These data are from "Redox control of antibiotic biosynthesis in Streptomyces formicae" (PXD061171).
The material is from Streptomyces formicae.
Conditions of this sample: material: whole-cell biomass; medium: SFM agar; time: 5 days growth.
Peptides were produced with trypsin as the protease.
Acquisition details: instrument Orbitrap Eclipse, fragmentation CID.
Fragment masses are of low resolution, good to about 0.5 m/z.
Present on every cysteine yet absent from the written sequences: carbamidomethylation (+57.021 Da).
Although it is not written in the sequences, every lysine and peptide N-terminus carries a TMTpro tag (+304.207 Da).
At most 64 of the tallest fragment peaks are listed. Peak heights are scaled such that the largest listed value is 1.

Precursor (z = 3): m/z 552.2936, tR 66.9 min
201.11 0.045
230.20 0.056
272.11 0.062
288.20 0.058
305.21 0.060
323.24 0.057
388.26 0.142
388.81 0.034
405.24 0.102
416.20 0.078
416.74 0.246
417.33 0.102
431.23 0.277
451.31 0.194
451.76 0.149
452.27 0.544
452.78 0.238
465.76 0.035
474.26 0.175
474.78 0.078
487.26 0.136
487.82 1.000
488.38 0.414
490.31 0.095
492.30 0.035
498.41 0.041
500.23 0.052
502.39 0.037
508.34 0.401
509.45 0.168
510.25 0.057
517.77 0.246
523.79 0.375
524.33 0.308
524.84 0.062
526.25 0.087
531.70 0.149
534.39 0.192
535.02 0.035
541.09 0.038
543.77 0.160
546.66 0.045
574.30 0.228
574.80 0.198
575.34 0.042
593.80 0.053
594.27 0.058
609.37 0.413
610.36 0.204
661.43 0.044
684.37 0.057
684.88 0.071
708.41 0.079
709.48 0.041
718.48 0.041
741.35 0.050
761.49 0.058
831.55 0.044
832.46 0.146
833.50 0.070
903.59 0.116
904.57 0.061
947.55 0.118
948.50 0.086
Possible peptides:
1) LEGGGGGDVTGYLR | 99%
Mods: only the fixed ones
Formula: C65[13C]7H116N18[15N]2O24
Monoisotopic mass: 1653.8647 Da
Precursor error: -3.5 ppm
Cleavages seen: 10 of 13
From protein: Alpha-1,2-mannosidase (KY5_6162c, A0A291QH95)
Residues: 588-601
Observed mass: 1653.859 Da
Order taken from the database: L1-G3, L13-R14
Annotated peaks: y5 at 609.37, y4 at 508.34, b9^2+ at 523.79, b7^2+ at 416.74, b10^2+ at 574.30, y5 M+1 at 610.36, y3 at 451.31, b8^2+ at 474.26, y4 M+1 at 509.45, b7 at 832.46, b6^2+ at 388.26, b8 at 947.55, y4-18 at 490.31, y11^2+ at 526.25, b8 M+1 at 948.50, y6 at 708.41, b7 M+1 at 833.50, y5^2+ at 305.21, y2 at 288.20, b12^2+ at 684.37, b11-18^2+ at 593.80, b4 at 661.43, b5 at 718.48, y6 M+1 at 709.48